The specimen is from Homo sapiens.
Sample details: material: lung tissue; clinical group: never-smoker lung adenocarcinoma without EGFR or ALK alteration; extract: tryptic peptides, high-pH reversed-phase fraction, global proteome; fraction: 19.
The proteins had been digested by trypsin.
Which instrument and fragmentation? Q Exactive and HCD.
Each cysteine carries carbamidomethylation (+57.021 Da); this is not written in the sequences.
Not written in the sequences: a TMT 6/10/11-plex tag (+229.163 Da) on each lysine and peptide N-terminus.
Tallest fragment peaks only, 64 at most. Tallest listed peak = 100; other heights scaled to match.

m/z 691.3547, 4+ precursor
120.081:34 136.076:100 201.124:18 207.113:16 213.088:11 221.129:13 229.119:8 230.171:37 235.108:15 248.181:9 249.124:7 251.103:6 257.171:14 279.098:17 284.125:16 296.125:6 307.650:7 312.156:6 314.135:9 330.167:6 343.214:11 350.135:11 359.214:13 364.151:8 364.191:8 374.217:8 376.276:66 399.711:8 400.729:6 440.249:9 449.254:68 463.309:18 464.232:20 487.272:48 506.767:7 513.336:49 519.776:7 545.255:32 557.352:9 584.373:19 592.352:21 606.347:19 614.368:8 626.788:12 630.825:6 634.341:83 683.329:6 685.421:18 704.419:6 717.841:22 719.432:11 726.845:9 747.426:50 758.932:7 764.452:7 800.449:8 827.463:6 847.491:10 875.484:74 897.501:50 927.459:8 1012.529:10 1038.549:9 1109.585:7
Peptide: EQFLQYVHDITFDPDTAHK
Conf.: 90%
Elemental formula: C121[13C]8H190N28[15N]2O37; Theoretical neutral mass: 2761.4117 Da; Mass error: -8.0 ppm; Bond coverage: 14 of 18; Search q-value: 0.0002; Species: Homo sapiens; Neutral mass: 2761.390 Da; Stretches of unproven order: V7-I10, T11-F12
Annotated peaks: 120.081 = F immonium, 136.076 = Y immonium, 201.124 = int(DI-28), 213.088 = int(DP), 221.129 = int(TF-28), 229.119 = int(DI), 230.171 = intact tag, 249.124 = int(TF), 257.171 = y2^2+, 296.125 = int(PDT-18), 312.156 = int(DIT-18), 314.135 = int(PDT), 330.167 = int(DIT), 343.214 = y4^2+, 359.214 = b1, 364.151 = int(TFD), 376.276 = y1, 400.729 = y5^2+, 440.249 = y6-18^2+, 449.254 = y6^2+, 487.272 = b2, 506.767 = y7^2+, 513.336 = y2, 584.373 = y3, 606.347 = a3, 630.825 = y9^2+, 634.341 = b3, 685.421 = y4, 719.432 = a4, 747.426 = b4, 800.449 = y5, 847.491 = a5, 875.484 = b5, 897.501 = y6, 1012.529 = y7, 1038.549 = b6